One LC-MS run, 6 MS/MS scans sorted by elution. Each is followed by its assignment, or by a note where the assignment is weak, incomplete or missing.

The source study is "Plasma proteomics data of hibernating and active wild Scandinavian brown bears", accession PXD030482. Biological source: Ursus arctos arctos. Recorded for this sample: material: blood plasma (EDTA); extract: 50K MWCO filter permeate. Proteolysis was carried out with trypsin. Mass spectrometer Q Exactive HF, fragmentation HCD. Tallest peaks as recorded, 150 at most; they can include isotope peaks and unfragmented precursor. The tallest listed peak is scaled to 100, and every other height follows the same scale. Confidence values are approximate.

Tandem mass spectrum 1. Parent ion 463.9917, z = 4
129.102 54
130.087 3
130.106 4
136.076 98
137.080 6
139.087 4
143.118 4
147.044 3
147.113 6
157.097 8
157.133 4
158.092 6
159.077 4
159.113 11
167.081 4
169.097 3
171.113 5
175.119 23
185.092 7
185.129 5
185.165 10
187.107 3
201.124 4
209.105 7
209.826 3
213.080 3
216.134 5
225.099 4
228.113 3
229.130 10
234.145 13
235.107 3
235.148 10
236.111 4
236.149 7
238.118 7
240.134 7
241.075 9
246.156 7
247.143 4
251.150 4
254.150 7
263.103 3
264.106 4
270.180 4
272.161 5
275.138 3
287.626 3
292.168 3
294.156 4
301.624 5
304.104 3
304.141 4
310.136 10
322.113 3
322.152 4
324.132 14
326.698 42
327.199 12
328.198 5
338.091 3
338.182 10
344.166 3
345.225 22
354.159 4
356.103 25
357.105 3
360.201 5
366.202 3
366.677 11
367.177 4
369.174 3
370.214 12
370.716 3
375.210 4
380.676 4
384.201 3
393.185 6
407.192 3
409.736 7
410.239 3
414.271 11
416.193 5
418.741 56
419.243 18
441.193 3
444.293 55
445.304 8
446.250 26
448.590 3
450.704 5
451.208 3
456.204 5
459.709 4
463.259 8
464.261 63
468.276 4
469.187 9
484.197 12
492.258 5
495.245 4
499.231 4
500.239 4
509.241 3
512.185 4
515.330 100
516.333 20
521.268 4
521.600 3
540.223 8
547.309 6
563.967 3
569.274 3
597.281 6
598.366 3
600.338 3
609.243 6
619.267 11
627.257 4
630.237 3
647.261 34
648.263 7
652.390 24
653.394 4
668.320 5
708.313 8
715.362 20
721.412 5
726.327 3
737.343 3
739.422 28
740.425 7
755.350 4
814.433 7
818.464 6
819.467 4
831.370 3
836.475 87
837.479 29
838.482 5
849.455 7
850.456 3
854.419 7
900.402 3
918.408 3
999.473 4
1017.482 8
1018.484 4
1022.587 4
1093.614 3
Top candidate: YKDCHLASVPSHAVVAR
Reliability: high, 99%
Chemical formula: C81H129N25O23S
Share of listed intensity explained: 68%
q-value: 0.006
Precursor neutral mass: 1851.938 Da
Order not fixed by the main ion series: none
Annotation: 136.076: Y immonium; 137.080: Y immonium M+1; 143.118: int AV-CO; 157.097: int PS-CO; 157.133: int LA-CO; 158.092: y1-NH3; 159.077: int AS; 159.113: int SV-CO; 167.081: int PS-H2O; 169.097: int SV-H2O; 171.113: int AV; 175.119: y1; 185.092: int PS; 185.129: int LA; 187.107: int SV; 209.105: int HA; 213.080: int CH-CO; 225.099: int SH; 229.130: y2-NH3; 241.075: int CH; 246.156: y2; 247.143: y7(3+); 251.150: int HL; 254.150: int LAS-H2O; 270.180: int AVV; 272.161: int LAS; 275.138: b2-NH3; 292.168: b2; 304.141: int PSH-H2O; 322.152: int PSH; 324.132: b5(2+); 326.698: y6(2+); 327.199: y6(2+) M+1; 328.198: y3-NH3; 345.225: y3; 354.159: int CHL; 356.103: int DCH; 357.105: int DCH M+1; 370.214: y7(2+); 370.716: y7(2+) M+1; 380.676: b6(2+); 393.185: int PSHA; 407.192: b3; 409.736: y8-H2O(2+); 410.239: y8-H2O(2+) M+1; 416.193: b7(2+); 418.741: y8(2+); 419.243: y8(2+) M+1; 444.293: y4; 448.590: y13(3+); 450.704: b8-H2O(2+); 451.208: b8-H2O(2+) M+1; 459.709: b8(2+); 468.276: y9(2+); 469.187: int DCHL; 484.197: int KDCH; 492.258: int PSHAV; 500.239: b9-H2O(2+); 509.241: b9(2+); 515.330: y5; 516.333: y5 M+1; 521.268: y15(3+); 521.600: y15(3+) M+1; 547.309: y11(2+); 563.967: y16(3+); 619.267: a5; 630.237: b5-NH3; 647.261: b5; 648.263: b5 M+1; 652.390: y6; 653.394: y6 M+1; 721.412: y7-H2O; 739.422: y7; 740.425: y7 M+1; 818.464: y8-H2O; 819.467: y8-H2O M+1; 836.475: y8; 837.479: y8 M+1; 838.482: y8 M+2; 900.402: b8-H2O; 918.408: b8; 999.473: b9-H2O; 1017.482: b9; 1018.484: b9 M+1; 1093.614: y11

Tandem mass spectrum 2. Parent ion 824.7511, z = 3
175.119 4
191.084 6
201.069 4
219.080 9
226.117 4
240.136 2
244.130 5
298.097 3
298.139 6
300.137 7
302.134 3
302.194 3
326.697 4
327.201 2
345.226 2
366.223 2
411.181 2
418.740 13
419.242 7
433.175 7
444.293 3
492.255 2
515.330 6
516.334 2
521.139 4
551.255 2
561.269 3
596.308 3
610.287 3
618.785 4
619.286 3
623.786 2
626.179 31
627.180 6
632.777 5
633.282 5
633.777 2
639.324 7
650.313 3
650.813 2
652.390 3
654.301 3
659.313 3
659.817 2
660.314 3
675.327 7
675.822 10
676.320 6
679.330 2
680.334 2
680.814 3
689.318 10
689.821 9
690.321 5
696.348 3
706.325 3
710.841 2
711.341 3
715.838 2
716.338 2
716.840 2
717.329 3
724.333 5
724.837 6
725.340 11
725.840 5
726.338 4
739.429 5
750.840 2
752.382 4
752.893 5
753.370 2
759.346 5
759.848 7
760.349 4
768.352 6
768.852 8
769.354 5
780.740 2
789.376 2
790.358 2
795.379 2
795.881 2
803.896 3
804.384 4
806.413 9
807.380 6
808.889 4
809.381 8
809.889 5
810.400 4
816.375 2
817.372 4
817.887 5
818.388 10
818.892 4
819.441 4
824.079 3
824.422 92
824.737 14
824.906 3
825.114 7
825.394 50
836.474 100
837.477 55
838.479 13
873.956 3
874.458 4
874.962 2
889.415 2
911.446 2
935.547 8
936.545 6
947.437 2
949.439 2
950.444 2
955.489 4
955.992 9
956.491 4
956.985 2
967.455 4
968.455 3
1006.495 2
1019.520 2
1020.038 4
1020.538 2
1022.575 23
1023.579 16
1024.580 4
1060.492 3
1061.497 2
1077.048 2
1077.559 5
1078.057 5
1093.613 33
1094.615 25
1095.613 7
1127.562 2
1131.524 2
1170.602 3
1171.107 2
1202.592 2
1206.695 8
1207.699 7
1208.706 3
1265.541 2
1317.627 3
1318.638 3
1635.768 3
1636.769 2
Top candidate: MSVDKYKDC[Carbamidomethyl]HLASVPSHAVVAR at M+2
Reliability: high, 99%
Chemical formula: C106H172N32O32S2
Share of listed intensity explained: 60%
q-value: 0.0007
Precursor neutral mass: 2471.231 Da (M+2 peak)
Order not fixed by the main ion series: M1-S2, K7-D8, C9-H10, P15-S16, V20-A21
Annotation: 175.119: y1; 191.084: a2; 201.069: b2-H2O; 219.080: b2; 244.130: int DK; 298.097: int C[Carbamidomethyl]H; 300.137: b3-H2O; 302.134: int SVD; 326.697: y6(2+); 327.201: y6(2+) M+1; 345.226: y3; 411.181: int C[Carbamidomethyl]HL; 418.740: y8(2+); 419.242: y8(2+) M+1; 433.175: b4; 444.293: y4; 492.255: int PSHAV; 515.330: y5; 516.334: y5 M+1; 561.269: b5; 632.777: b10(2+); 633.282: b10(2+) M+1; 652.390: y6; 689.318: b11(2+); 689.821: b11(2+) M+1; 690.321: b11(2+) M+2; 706.325: b6-H2O; 715.838: b12-H2O(2+); 716.338: b12-H2O(2+) M+1; 716.840: b12-H2O(2+) M+2; 724.333: b6; 724.837: b12(2+); 725.340: b12(2+) M+1; 725.840: b12(2+) M+2; 726.338: b12(2+) M+3; 759.346: b13-H2O(2+); 759.848: b13-H2O(2+) M+1; 760.349: b13-H2O(2+) M+2; 768.352: b13(2+); 768.852: b13(2+) M+1; 769.354: b13(2+) M+2; 808.889: b14-H2O(2+); 809.381: b14-NH3(2+); 809.889: b14-NH3(2+) M+1; 817.887: b14(2+); 818.388: b14(2+) M+1; 818.892: b14(2+) M+2; 819.441: y8-NH3; 824.079: parent(3+); 836.474: y8; 837.477: y8 M+1; 838.479: y8 M+2; 873.956: y16(2+); 874.458: y16(2+) M+1; 874.962: y16(2+) M+2; 935.547: y9; 936.545: y9 M+1; 949.439: b8-H2O; 950.444: b8-H2O M+1; 955.489: y17(2+); 955.992: y17(2+) M+1; 956.491: y17(2+) M+2; 956.985: y17(2+) M+3; 967.455: b8; 968.455: b8 M+1; 1022.575: y10; 1023.579: y10 M+1; 1024.580: y10 M+2; 1077.048: y19(2+); 1077.559: y19(2+) M+1; 1078.057: y19(2+) M+2; 1093.613: y11; 1094.615: y11 M+1; 1095.613: y11 M+2; 1206.695: y12; 1207.699: y12 M+1; 1208.706: y12 M+2

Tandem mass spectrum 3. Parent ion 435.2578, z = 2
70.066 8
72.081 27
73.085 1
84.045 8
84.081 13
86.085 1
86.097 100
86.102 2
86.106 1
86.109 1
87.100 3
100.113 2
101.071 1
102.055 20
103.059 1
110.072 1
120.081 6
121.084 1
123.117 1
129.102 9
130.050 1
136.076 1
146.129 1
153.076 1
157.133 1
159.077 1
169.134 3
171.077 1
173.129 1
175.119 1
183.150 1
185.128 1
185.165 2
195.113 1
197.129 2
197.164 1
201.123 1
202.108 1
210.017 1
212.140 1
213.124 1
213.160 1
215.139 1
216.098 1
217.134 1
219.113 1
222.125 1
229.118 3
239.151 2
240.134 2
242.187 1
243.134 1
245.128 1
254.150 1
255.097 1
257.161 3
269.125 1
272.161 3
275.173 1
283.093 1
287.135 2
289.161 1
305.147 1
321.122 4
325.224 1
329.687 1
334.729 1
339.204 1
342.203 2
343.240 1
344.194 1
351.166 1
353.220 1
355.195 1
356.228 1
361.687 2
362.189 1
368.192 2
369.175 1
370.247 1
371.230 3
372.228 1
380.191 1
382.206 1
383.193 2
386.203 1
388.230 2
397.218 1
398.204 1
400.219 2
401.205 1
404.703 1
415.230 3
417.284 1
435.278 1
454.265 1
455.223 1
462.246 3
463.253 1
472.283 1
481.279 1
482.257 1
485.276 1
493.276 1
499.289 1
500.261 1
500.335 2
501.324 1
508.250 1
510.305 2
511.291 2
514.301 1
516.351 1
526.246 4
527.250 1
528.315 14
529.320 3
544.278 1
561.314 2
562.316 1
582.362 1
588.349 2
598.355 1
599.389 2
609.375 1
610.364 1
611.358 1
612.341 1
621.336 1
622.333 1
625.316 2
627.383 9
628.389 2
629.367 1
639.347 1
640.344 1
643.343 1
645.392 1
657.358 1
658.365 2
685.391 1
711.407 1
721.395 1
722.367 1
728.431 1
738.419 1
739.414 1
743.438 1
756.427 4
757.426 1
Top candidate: LAAPQKEL
Reliability: very low, 30%
Precursor neutral mass: 868.501 Da
Annotation: 70.066: P immonium; 84.045: E-H2O immonium; 84.081: K-NH3 immonium; 86.097: L/I immonium; 101.071: Q immonium; 102.055: E immonium; 103.059: E immonium M+1; 157.133: a2; 185.128: b2; 240.134: int AAP; 243.134: y2-H2O; 325.224: a4; 353.220: b4; 368.192: int AAPQ; 371.230: y3-H2O; 386.203: int QKE; 481.279: b5; 499.289: y4-H2O; 609.375: b6; 685.391: y6; 721.395: b7-NH3; 738.419: b7; 756.427: y7; 757.426: y7 M+1

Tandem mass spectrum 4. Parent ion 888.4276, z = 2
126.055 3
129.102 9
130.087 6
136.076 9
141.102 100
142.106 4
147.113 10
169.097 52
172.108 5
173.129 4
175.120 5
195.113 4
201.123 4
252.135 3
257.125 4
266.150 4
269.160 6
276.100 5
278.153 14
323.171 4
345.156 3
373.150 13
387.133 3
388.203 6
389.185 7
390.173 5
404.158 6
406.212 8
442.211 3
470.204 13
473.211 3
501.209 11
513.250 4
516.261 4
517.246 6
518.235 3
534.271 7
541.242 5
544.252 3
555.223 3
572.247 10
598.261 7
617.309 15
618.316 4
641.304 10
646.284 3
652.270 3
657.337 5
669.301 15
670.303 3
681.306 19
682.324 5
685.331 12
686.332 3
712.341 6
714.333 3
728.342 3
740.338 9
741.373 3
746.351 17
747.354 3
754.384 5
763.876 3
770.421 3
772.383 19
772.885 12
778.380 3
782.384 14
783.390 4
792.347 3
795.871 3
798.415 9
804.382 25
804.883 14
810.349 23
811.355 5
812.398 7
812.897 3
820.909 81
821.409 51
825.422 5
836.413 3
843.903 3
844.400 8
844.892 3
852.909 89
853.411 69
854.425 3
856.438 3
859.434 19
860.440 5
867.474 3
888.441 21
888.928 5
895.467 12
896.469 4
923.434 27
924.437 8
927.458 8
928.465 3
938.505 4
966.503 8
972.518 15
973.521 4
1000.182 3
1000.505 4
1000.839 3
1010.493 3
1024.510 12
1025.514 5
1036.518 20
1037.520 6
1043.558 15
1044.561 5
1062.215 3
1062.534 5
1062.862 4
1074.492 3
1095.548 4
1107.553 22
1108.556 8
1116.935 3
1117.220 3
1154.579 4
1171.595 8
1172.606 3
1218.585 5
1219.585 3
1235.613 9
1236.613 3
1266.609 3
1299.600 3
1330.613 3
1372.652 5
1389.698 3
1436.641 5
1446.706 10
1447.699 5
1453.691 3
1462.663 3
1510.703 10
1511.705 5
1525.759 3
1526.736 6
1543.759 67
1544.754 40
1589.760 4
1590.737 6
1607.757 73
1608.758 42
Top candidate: APPGW[Dioxidation]QALLEM[Oxidation]QQMK
Reliability: fairly high, 90%
Chemical formula: C77H122N20O24S2
Share of listed intensity explained: 80%
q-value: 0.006
Precursor neutral mass: 1774.841 Da
Order not fixed by the main ion series: none
Annotation: 129.102: y1-H2O; 130.087: y1-NH3; 141.102: a2; 142.106: a2 M+1; 147.113: y1; 169.097: b2; 195.113: int PP; 252.135: int PPG; 257.125: int QQ; 266.150: b3; 276.100: int GW[Dioxidation]; 278.153: y2; 323.171: b4; 373.150: int PGW[Dioxidation]; 388.203: y3-H2O; 389.185: y3-NH3; 404.158: int GW[Dioxidation]Q; 406.212: y3; 470.204: int PPGW[Dioxidation]; 501.209: int PGW[Dioxidation]Q; 516.261: y4-H2O; 517.246: y4-NH3; 534.271: y4; 541.242: b5; 572.247: int PGW[Dioxidation]QA; 598.261: int PPGW[Dioxidation]Q; 617.309: y5-CH4SO; 618.316: y5-CH4SO M+1; 641.304: a6; 652.270: b6-NH3; 669.301: b6; 670.303: b6 M+1; 681.306: y5; 685.331: int PGW[Dioxidation]QAL; 686.332: int PGW[Dioxidation]QAL M+1; 712.341: a7; 740.338: b7; 746.351: y6-CH4SO; 747.354: y6-CH4SO M+1; 772.383: y13-CH4SO(2+); 772.885: y13-CH4SO(2+) M+1; 795.871: y13-NH3(2+); 804.382: y13(2+); 804.883: y13(2+) M+1; 810.349: y6; 811.355: y6 M+1; 820.909: y14-CH4SO(2+); 821.409: y14-CH4SO(2+) M+1; 843.903: y14-H2O(2+); 844.400: y14-NH3(2+); 852.909: y14(2+); 853.411: y14(2+) M+1; 859.434: y7-CH4SO; 860.440: y7-CH4SO M+1; 923.434: y7; 924.437: y7 M+1; 938.505: a9; 966.503: b9; 972.518: y8-CH4SO; 973.521: y8-CH4SO M+1; 1036.518: y8; 1037.520: y8 M+1; 1043.558: y9-CH4SO; 1044.561: y9-CH4SO M+1; 1095.548: b10; 1107.553: y9; 1108.556: y9 M+1; 1218.585: y10-NH3; 1219.585: y10-NH3 M+1; 1235.613: y10; 1236.613: y10 M+1; 1446.706: y12-CH4SO; 1447.699: y12-CH4SO M+1; 1453.691: y11; 1510.703: y12; 1511.705: y12 M+1; 1543.759: y13-CH4SO; 1544.754: y13-CH4SO M+1; 1590.737: y13-NH3; 1607.757: y13; 1608.758: y13 M+1

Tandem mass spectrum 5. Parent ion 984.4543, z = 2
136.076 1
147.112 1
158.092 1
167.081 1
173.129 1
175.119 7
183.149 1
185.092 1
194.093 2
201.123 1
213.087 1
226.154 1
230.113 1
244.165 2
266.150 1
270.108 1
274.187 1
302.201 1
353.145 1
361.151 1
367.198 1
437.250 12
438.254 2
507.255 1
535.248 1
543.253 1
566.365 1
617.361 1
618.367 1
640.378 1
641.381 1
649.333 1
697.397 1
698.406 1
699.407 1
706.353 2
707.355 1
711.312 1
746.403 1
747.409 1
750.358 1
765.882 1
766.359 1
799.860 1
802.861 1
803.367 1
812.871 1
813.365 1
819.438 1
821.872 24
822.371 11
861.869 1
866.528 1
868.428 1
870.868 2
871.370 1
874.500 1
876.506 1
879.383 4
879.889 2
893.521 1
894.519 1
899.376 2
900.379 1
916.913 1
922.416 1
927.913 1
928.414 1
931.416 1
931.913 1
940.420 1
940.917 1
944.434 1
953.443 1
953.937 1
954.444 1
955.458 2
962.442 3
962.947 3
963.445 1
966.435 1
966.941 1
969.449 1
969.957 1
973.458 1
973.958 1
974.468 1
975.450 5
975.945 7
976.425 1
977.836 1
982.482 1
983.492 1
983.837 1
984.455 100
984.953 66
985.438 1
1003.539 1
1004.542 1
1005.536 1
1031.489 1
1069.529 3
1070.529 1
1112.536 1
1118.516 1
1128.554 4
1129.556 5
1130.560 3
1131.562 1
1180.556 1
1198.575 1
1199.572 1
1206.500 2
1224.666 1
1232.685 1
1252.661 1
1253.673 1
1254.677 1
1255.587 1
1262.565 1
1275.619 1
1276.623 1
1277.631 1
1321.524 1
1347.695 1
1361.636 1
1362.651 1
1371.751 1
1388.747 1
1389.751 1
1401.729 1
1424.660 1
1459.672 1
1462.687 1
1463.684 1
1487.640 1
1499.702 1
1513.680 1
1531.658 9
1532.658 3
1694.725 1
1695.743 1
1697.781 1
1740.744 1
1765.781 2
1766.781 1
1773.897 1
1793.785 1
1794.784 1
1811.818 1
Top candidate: LPDGTTYESYLGPDYVR plus a sodium ion in place of a proton (+21.982 Da), site not determined
Reliability: fairly high, 90%
Precursor neutral mass: 1966.894 Da
Annotation: 136.076: Y immonium; 158.092: y1-NH3; 175.119: y1; 183.149: a2; 185.092: int PD-CO; 213.087: int PD; 270.108: int GPD; 274.187: y2; 437.250: y3; 438.254: y3 M+1; 535.248: y4-NH3; 649.333: y5; 706.353: y6; 707.355: y6 M+1; 819.438: y7; 870.868: y15-NH3(2+); 871.370: y15-NH3(2+) M+1; 879.383: y15(2+); 879.889: y15(2+) M+1; 899.376: b8; 900.379: b8 M+1; 927.913: y16(2+); 928.414: y16(2+) M+1; 975.450: parent-H2O(2+); 975.945: parent-NH3(2+); 984.455: parent(2+); 984.953: parent(2+) M+1; 1069.529: y9; 1070.529: y9 M+1; 1180.556: y10-H2O; 1198.575: y10; 1199.572: y10 M+1; 1262.565: b11; 1361.636: y11; 1462.687: y12; 1463.684: y12 M+1; 1531.658: b14; 1532.658: b14 M+1; 1694.725: b15; 1695.743: b15 M+1; 1740.744: y15-NH3; 1793.785: b16; 1794.784: b16 M+1

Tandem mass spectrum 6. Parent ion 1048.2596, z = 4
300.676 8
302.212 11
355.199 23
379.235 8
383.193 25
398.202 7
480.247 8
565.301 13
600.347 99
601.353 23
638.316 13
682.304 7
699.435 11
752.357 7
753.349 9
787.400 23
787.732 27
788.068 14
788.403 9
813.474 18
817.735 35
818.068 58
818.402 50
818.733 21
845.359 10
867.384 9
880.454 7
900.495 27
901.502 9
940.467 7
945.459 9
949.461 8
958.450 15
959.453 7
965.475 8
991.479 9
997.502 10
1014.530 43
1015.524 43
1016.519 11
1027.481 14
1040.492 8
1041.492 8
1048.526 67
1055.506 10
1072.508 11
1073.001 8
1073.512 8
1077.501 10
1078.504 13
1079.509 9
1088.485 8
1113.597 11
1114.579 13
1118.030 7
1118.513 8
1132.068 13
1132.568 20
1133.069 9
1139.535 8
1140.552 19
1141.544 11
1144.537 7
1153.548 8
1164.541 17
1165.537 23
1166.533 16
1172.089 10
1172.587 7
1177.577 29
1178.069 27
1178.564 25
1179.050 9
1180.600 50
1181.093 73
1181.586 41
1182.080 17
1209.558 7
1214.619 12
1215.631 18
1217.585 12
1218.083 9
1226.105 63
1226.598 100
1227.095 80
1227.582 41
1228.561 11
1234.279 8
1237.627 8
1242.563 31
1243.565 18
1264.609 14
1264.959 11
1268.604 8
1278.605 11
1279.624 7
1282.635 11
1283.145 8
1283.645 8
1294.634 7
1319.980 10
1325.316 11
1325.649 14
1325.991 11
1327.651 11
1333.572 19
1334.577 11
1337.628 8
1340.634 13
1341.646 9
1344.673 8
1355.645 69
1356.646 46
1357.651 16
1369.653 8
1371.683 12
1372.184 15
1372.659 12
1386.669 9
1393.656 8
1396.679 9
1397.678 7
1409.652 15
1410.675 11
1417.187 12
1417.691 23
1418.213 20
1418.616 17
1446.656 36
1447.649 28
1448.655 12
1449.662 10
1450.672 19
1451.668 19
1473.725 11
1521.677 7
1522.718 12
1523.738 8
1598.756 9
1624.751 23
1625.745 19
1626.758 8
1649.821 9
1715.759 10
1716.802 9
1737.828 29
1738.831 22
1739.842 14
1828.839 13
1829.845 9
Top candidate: QVIDNENAVNEYSSELEKHQLYIEETVN[Deamidated]SNVPTNLR
Reliability: medium, 80%
Precursor neutral mass: 4189.009 Da
Annotation: 300.676: y5(2+); 398.202: int SNVP; 600.347: y5; 601.353: y5 M+1; 682.304: b6-NH3; 813.474: y7; 867.384: b8-NH3; 900.495: y8; 901.502: y8 M+1; 949.461: b24(3+); 965.475: b9-H2O; 991.479: y34(4+); 997.502: y9-H2O; 1015.524: y9; 1016.519: y9 M+1; 1114.579: y10; 1164.541: b20(2+); 1209.558: b11-NH3; 1215.631: y11; 1327.651: y12-NH3; 1344.673: y12; 1473.725: y13; 1737.828: b30-NH3(2+)